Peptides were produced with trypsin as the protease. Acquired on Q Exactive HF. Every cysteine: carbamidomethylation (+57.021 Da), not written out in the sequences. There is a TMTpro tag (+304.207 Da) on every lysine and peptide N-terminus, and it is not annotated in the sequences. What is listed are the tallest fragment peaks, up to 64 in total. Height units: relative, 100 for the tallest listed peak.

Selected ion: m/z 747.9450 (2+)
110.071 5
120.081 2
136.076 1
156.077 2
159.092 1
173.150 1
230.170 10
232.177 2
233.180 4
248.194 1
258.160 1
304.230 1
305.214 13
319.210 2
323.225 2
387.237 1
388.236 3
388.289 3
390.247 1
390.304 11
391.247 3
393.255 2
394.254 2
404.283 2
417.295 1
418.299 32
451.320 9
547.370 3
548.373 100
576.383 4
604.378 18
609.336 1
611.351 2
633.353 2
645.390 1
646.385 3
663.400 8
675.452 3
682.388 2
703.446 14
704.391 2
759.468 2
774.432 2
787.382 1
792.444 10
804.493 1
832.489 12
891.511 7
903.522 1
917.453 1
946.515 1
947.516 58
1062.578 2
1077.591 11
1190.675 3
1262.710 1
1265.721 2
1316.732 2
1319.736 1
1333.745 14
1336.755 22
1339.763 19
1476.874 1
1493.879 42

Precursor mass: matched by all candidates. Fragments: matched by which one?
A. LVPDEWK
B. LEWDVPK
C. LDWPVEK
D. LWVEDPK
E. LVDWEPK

LWVEDPK, choice D. Tally of matched b and y ions: 3 for A, 5 for B, 3 for C, 11 for D and 5 for E.

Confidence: 0.99
Interpreted peaks: imm W at 159.092, whole tag at 305.214, a1 at 390.304, b1 at 418.299, y1 at 451.320, y2 at 548.373, a2 at 576.383, b2 at 604.378, y3-H2O at 645.390, y3 at 663.400, a3 at 675.452, b3 at 703.446, y4-H2O at 774.432, y4 at 792.444, a4 at 804.493, b4 at 832.489, y5 at 891.511, b5 at 947.516, y6 at 1077.591